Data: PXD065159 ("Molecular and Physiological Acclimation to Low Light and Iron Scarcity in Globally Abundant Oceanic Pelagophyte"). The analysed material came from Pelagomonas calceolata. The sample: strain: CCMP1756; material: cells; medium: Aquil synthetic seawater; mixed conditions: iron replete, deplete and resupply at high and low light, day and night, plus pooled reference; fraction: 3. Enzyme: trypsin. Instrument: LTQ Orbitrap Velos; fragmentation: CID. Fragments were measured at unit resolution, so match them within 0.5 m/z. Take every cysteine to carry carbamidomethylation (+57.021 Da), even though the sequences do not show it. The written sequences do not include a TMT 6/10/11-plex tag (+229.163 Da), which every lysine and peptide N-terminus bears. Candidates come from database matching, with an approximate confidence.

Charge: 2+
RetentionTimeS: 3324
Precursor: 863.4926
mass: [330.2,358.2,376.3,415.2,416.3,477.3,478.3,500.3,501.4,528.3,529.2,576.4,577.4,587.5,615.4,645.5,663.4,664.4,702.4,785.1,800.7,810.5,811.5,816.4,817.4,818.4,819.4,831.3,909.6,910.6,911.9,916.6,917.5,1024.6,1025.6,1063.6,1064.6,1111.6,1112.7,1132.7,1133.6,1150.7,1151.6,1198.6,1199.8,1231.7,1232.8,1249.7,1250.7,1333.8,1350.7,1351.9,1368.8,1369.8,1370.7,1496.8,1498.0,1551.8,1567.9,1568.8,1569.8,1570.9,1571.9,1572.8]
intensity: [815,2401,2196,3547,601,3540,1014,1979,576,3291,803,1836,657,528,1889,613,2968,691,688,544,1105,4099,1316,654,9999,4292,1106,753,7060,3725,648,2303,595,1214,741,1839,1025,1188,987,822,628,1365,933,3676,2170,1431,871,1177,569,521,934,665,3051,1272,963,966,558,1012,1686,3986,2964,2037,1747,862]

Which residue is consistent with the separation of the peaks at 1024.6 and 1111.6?
The spacing of 87.0 matches serine (S), whose residue mass is 87.0.

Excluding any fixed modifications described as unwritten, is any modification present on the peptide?
Negative.

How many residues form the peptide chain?
It has 12 residues.

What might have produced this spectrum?
* QGISSDVFSVTK (0.99)

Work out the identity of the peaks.
817.4 b6, 909.6 y6, 818.4 b6 iso1, 810.5 y5, 910.6 y6 iso1, 1198.6 y9, 415.2 b2, 477.3 y2, 528.3 b3, 1368.8 y11, 663.4 y4, 358.2 b1, 916.6 b7, 376.3 y1, 1199.8 y9 iso1, 500.3 a3, 615.4 b4, 1063.6 b8, 576.4 y3, 1231.7 b10-H2O, 1150.7 b9, 811.5 y5 iso1, 1369.8 y11 iso1, 1024.6 y7, 1111.6 y8, 1249.7 b10, 1064.6 b8 iso1, 478.3 y2 iso1, 1112.7 y8 iso1, 1350.7 b11, 1151.6 b9 iso1, 1232.8 b10-H2O iso1, 330.2 a1, 529.2 b3 iso1, 1025.6 y7 iso1, 664.4 y4 iso1, 702.4 b5, 1351.9 b11 iso1, 577.4 y3 iso1, 645.5 y4-H2O, 416.3 b2 iso1, 917.5 b7 iso1, 1250.7 b10 iso1, 587.5 a4, 1333.8 b11-NH3

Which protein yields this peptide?
Uncharacterized protein (PECAL_6P12180, A0A8J2X3I0), residues 494 to 505 (not unique: other genes encoding it, 1).